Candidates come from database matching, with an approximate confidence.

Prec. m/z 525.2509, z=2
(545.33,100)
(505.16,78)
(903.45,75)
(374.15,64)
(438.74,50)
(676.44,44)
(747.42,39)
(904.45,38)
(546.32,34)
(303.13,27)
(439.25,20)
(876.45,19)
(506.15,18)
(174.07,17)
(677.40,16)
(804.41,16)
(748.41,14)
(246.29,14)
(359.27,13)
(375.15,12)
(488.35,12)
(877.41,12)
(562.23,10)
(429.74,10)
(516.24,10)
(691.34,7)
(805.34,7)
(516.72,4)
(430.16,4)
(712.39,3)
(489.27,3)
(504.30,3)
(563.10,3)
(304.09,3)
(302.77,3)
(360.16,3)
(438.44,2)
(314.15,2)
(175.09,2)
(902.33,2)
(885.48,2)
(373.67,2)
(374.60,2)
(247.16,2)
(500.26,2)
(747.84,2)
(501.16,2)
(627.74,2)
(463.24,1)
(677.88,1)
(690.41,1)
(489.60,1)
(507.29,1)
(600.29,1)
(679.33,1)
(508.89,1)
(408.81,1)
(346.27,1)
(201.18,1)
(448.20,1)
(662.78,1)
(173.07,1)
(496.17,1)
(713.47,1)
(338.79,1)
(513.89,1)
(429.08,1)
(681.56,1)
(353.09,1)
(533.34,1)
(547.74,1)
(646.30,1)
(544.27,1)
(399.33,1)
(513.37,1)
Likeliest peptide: [Acetyl]-MEAMGELVK
Confidence in the match: secure, 99%
PTMs: acetylation on the N-terminus; Formula: C44H76N10O15S2; Calculated monoisotopic mass: 1048.4933 Da; Mass error: -5.8 ppm; Taxon: Prymnesium parvum; Neutral mass: 1048.487 Da
Ion assignments: 246.29 y2; 359.27 y3; 488.35 y4; 545.33 y5; 676.44 y6; 747.42 y7; 876.45 y8; 438.74 y8^2; 174.07 b1; 303.13 b2; 374.15 b3; 505.16 b4; 562.23 b5; 691.34 b6; 804.41 b7; 903.45 b8; 429.74 y8-H2O^2; 516.24 p-H2O^2; 360.16 y3 13C; 489.27 y4 13C; 506.15 b4 13C; 546.32 y5 13C; 563.10 b5 13C; 677.40 y6 13C; 805.34 b7 13C; 877.41 y8 13C; 904.45 b8 13C

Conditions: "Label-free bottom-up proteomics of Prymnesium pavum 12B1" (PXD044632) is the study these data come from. The sample derives from Prymnesium parvum. Experimental condition: strain: 12B1; material: lyophilized cell pellet; extract: tryptic peptides (urea/SDS lysate). Proteins were cut into peptides with trypsin. Mass spectrometer Orbitrap Fusion, fragmentation CID. Fragment masses are of low resolution, good to about 0.5 m/z.